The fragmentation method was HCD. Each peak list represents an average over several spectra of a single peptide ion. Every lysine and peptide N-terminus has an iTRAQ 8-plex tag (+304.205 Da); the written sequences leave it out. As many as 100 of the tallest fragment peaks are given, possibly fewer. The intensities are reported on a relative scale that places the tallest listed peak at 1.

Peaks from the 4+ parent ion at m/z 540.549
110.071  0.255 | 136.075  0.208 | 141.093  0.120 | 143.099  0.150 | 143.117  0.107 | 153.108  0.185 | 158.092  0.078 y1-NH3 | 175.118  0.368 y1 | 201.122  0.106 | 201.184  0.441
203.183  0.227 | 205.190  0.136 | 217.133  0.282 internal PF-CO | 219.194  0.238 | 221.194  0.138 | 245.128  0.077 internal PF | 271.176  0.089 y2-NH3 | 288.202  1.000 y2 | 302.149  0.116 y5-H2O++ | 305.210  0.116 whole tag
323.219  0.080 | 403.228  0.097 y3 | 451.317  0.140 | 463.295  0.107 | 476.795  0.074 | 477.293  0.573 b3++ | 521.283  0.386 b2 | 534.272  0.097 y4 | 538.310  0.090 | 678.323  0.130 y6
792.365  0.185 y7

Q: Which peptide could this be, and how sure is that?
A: TDKPFGINGSMDLR, 99%